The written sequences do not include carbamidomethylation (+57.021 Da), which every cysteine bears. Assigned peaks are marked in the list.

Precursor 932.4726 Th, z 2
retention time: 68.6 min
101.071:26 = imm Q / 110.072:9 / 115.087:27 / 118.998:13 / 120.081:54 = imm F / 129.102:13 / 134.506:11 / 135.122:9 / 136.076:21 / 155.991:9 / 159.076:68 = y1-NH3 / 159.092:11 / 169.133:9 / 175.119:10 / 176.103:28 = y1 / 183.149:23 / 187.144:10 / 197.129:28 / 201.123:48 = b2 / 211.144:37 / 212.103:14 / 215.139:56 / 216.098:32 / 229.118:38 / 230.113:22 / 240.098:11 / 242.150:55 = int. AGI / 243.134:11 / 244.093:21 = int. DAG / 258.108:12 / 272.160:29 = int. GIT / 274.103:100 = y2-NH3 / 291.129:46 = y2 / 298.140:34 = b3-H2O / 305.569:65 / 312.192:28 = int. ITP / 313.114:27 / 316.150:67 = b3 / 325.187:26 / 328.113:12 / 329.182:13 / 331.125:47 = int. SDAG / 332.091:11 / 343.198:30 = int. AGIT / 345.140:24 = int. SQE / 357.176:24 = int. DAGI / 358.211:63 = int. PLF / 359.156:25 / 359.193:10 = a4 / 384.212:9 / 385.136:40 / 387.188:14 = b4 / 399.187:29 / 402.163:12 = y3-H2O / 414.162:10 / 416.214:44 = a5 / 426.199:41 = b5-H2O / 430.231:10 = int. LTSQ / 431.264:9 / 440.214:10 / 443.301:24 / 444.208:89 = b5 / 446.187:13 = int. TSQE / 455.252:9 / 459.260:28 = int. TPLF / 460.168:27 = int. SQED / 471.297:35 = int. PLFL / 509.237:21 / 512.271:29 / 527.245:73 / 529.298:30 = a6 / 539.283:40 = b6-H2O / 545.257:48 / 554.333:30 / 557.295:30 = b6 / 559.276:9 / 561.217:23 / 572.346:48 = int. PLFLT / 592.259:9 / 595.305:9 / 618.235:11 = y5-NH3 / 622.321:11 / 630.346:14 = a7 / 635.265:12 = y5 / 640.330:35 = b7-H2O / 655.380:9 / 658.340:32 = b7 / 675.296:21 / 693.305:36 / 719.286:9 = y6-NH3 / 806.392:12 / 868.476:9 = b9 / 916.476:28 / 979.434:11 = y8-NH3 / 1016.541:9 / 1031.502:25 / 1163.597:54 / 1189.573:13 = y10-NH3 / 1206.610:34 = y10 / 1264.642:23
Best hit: LSDAGITPLFLTSQEDR[Deamidated]
Chance of being right: 90%
Competing matches: nothing close
Elemental formula: C81H130N20O30
Monoisotopic mass: 1862.9262 Da
Mass error: +2.4 ppm
Intensity explained: 54%
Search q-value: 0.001
Order not shown by the fragments: L1-S2, P8-L9, F10-T12, S13-E15

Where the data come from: The biological source of the sample is Mus musculus. Sample conditions: treatment: pulsed SILAC heavy lysine diet. For digestion, trypsin was used. Fragmentation technique: HCD.